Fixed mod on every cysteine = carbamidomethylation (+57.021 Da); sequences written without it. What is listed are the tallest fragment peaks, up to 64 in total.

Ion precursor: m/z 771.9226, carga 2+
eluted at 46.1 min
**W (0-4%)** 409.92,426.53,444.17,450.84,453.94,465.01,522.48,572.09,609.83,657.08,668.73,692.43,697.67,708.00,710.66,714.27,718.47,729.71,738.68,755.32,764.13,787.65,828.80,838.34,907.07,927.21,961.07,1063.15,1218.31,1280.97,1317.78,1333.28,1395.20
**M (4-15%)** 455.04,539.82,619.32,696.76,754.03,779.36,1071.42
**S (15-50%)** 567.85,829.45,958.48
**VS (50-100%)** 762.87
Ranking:
1. QPVFLEPLPAFER | 0.99
Explained intensity: 63%
Bond coverage: 5 of 12
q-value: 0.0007
Species: Trichococcus patagoniensis
Neutral mass: 1541.831 Da
Residues whose order the peaks leave open: Q1-P2, V3-F4, P7-L8, P9-R13
Labelled peaks: a4 at 444.17, b4-NH3 at 455.04, y5 at 619.32, prec-H2O²⁺ at 762.87, y7 at 829.45, y8 at 958.48, y9 at 1071.42, y11 at 1317.78

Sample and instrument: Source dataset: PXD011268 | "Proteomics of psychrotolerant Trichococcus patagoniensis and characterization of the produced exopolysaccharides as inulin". The sample comes from Trichococcus patagoniensis. Recorded for this sample: strain: DSM 18806T; material: cells; treatment: growth at 30 °C; extract: French press lysate, in-gel tryptic digest; fraction: gel slice b. The protease used was trypsin. Peptides were fragmented with CID and the spectra were recorded on LTQ Orbitrap. Low-resolution MS/MS; allow 0.5 m/z on fragment masses.